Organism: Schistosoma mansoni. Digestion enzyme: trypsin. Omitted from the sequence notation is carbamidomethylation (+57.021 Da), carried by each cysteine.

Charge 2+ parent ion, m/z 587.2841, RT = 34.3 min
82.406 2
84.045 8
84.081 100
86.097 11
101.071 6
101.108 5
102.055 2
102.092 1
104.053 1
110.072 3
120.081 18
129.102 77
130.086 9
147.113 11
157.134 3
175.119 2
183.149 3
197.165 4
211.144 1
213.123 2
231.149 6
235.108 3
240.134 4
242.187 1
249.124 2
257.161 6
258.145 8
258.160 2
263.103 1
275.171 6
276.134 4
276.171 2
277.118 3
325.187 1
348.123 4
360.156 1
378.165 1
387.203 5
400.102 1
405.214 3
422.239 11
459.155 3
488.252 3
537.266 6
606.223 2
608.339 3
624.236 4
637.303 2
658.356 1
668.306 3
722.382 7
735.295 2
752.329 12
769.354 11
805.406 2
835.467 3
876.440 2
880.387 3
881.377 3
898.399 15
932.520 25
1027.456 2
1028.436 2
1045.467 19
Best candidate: KFETMDFQK [secure, 99%]
PTMs: none | Mass error: +0.0 ppm | Cleavages seen: 8 of 8 | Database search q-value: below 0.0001 | Protein's organism: Schistosoma mansoni
Peak assignments: immonium E-H2O (84.045), immonium K-NH3 (84.081), immonium Q (101.071), a1 (101.108), immonium E (102.055), immonium M (104.053), immonium F (120.081), y1-H2O (129.102), y1-NH3 (130.086), y1 (147.113), y2-H2O (257.161), y2-NH3 (258.145), b2-H2O (258.160), y2 (275.171), b2 (276.171), int. TMD (348.123), int. FET-H2O (360.156), int. FET (378.165), b3-H2O (387.203), b3 (405.214), y3 (422.239), b4-H2O (488.252), y4 (537.266), b5 (637.303), y5 (668.306), b6 (752.329), y6 (769.354), y7-H2O (880.387), y7 (898.399), b8 (1027.456), y8-NH3 (1028.436), y8 (1045.467)
Probably mixed in: KIPINYGIQK (2+), giving b2 (242.187), y5 (608.339), y6 (722.382), y7 (835.467), y8 (932.520)